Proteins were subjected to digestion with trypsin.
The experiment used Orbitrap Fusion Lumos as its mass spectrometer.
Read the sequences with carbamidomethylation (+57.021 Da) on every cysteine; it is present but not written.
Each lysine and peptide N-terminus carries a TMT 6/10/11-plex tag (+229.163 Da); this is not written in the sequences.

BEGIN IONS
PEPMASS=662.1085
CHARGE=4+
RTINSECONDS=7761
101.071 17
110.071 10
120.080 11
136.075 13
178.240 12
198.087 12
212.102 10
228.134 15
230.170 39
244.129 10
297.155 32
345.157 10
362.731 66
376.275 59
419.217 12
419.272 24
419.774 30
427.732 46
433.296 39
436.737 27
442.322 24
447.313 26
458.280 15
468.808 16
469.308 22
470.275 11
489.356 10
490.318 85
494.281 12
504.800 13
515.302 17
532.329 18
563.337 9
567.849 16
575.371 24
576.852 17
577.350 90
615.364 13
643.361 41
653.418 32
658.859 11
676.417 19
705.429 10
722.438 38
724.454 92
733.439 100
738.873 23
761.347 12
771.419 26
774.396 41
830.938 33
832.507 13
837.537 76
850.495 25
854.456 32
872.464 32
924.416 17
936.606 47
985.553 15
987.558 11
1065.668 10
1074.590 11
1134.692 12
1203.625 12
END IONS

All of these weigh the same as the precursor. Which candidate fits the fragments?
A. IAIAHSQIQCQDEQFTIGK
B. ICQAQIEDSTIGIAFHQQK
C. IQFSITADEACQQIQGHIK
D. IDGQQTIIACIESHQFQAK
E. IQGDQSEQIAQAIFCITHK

D. Series b and y, matched ions: 3 for A, 3 for B, 2 for C, 19 for D and 3 for E.

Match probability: 0.99
Ion assignments: Q immonium at 101.071; H immonium at 110.071; F immonium at 120.080; whole tag at 230.170; int(IAC) at 345.157; y1 at 376.275; y2 at 447.313; b2 at 458.280; y6 2+ at 494.281; b3 at 515.302; y3 at 575.371; a4 at 615.364; b4 at 643.361; y9 2+ at 658.859; y4 at 722.438; y10 2+ at 738.873; b5 at 771.419; y11 2+ at 774.396; y12 2+ at 830.938; y5 at 850.495; b6-H2O at 854.456; b6 at 872.464; b7 at 985.553; y6 at 987.558; y7 at 1074.590; y8 at 1203.625
Further peaks fit a co-eluting peptide: VLPNAIVQSVGVSGGK/3 at m/z 661.74, with y2 at 433.296; b2 at 442.322; y3 at 490.318; y4 at 577.350; b4 at 653.418; y5 at 676.417; b5 at 724.454; y6 at 733.439; y7 at 832.507; b6 at 837.537; b7 at 936.606